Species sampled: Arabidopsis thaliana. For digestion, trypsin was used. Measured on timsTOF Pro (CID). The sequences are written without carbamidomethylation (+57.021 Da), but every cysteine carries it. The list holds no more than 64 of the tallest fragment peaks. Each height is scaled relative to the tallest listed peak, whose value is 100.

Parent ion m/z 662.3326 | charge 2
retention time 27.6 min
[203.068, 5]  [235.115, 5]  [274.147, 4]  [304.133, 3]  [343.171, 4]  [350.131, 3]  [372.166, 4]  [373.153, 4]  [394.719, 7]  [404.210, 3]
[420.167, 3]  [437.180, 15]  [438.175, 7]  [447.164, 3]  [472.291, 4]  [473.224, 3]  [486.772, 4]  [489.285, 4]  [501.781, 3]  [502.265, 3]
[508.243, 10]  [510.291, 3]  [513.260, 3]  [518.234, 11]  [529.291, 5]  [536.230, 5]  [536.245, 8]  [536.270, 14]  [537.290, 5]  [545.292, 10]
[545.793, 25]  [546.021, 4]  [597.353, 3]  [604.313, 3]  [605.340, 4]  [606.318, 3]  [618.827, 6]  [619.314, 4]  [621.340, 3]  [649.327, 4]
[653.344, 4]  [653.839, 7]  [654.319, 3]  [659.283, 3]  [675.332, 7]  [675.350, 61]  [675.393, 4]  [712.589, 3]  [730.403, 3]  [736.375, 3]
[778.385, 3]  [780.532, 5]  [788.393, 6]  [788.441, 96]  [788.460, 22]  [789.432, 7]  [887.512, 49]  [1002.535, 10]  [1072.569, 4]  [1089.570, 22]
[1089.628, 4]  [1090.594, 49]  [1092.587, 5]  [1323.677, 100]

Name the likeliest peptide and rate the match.
SFSDVIEGKEGR
ID confidence: 0.99

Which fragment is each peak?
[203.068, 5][int(SD)]  [235.115, 5][n/a]  [274.147, 4][n/a]  [304.133, 3][b3-H2O]  [343.171, 4][n/a]  [350.131, 3][n/a]  [372.166, 4][n/a]  [373.153, 4][n/a]  [394.719, 7][y7^2]  [404.210, 3][n/a]
[420.167, 3][n/a]  [437.180, 15][n/a]  [438.175, 7][n/a]  [447.164, 3][n/a]  [472.291, 4][n/a]  [473.224, 3][n/a]  [486.772, 4][n/a]  [489.285, 4][y4]  [501.781, 3][n/a]  [502.265, 3][n/a]
[508.243, 10][n/a]  [510.291, 3][n/a]  [513.260, 3][n/a]  [518.234, 11][b5-H2O]  [529.291, 5][n/a]  [536.230, 5][n/a]  [536.245, 8][b5]  [536.270, 14][n/a]  [537.290, 5][n/a]  [545.292, 10][y10^2]
[545.793, 25][n/a]  [546.021, 4][n/a]  [597.353, 3][n/a]  [604.313, 3][n/a]  [605.340, 4][n/a]  [606.318, 3][n/a]  [618.827, 6][y11^2]  [619.314, 4][n/a]  [621.340, 3][n/a]  [649.327, 4][b6]
[653.344, 4][n/a]  [653.839, 7][n/a]  [654.319, 3][n/a]  [659.283, 3][n/a]  [675.332, 7][n/a]  [675.350, 61][y6]  [675.393, 4][n/a]  [712.589, 3][n/a]  [730.403, 3][n/a]  [736.375, 3][n/a]
[778.385, 3][n/a]  [780.532, 5][n/a]  [788.393, 6][n/a]  [788.441, 96][y7]  [788.460, 22][n/a]  [789.432, 7][n/a]  [887.512, 49][y8]  [1002.535, 10][y9]  [1072.569, 4][n/a]  [1089.570, 22][y10]
[1089.628, 4][n/a]  [1090.594, 49][n/a]  [1092.587, 5][n/a]  [1323.677, 100][precursor]

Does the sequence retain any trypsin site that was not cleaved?
1, on the C-terminal side of K9.

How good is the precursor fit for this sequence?
+3.0 ppm, based on a calculated m/z of 662.3306.